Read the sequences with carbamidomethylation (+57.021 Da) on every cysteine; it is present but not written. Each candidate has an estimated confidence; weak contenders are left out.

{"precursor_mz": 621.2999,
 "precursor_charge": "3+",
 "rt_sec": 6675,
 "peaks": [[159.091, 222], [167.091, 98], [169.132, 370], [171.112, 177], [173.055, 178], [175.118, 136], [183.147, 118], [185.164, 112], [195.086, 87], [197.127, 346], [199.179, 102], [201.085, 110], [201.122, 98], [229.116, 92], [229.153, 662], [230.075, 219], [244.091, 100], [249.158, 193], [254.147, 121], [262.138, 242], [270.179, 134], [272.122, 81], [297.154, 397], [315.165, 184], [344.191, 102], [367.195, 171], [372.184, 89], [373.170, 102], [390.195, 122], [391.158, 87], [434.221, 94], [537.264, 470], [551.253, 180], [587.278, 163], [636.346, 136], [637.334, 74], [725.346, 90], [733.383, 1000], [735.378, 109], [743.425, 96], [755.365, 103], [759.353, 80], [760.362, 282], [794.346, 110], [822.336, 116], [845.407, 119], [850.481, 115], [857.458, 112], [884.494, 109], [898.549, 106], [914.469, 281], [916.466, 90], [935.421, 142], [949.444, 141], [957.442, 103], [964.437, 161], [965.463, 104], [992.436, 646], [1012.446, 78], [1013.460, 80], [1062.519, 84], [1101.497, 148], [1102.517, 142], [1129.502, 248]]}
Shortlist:
* GDGIAEAWLGHPVFQDK and a sodium ion in place of a proton (+21.982 Da), position not fixed by the fragments [probable]
Annotation:
159.091,W immonium
173.055,b(2)
230.075,b(3)
262.138,y(2)
367.195,y(6)++
372.184,y(3)-H2O
373.170,y(3)-NH3
390.195,y(3)
391.158,internal FQD
537.264,y(4)
587.278,internal PVFQD
733.383,y(6)
760.362,y(13)++
822.336,b(8)
845.407,y(15)++
935.421,b(9)
964.437,a(10)
992.436,b(10)
1101.497,a(11)
1129.502,b(11)

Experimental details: Proteins were cut into peptides with trypsin. Instrument | Q Exactive.